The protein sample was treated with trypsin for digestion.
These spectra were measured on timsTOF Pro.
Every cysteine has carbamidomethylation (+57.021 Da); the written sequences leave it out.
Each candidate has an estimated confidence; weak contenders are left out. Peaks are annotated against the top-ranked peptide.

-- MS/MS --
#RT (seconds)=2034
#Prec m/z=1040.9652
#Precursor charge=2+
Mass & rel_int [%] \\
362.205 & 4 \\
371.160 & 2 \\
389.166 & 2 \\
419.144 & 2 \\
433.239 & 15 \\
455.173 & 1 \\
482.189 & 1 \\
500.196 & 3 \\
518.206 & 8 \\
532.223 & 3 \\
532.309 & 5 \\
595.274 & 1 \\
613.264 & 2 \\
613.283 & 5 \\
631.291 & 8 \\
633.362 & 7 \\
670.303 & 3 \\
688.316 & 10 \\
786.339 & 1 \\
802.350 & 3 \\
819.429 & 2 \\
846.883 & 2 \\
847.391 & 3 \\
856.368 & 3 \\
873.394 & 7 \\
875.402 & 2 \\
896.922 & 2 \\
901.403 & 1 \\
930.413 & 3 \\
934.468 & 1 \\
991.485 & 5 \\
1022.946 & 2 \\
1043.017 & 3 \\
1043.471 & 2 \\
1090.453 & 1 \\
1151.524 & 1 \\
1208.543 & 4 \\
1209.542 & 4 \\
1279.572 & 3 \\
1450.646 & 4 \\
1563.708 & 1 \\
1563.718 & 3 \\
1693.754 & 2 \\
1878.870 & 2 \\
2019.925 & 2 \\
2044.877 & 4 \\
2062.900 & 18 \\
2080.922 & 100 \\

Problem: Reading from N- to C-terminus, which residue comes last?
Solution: K (lysine).

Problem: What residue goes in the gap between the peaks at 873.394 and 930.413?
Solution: The gap amounts to 57.019; the matching residue is glycine (G) at residue mass 57.021.

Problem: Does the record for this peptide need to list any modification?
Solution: None to report.

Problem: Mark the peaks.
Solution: 362.205 y3 +NTK, 433.239 y4 +A, 532.309 y5 +V, 633.362 y6 +T, 819.429 y7 +W, 934.468 y8 +D, 991.485 y9 +G, 1151.524 y10 +C, 1208.543 y11 +G, 1279.572 y12 +A, 1450.646 y14 +GN, 1563.718 y15 +L, 846.883 y16²⁺ +E, 1878.870 y18 +SV, 389.166 b4, 518.206 b5 +E, 631.291 b6 +L, 688.316 b7 +G, 802.350 b8 +N, 873.394 b9 +A, 930.413 b10 +G, 1090.453 b11 +C, 371.160 b4-H2O, 500.196 b5-H2O, 613.283 b6-H2O, 670.303 b7-H2O, 856.368 b9-NH3, 2080.922 prec, 847.391 y16²⁺ 13C, 1209.542 y11 13C

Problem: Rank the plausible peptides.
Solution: {"SDSVELGNAGCGDWTVANTK": "confident, 99%"}

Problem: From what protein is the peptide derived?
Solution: Putative auto-transporter adhesin head GIN domain-containing protein (CCNA_01303, A0A0H3C707), residues 129 to 148.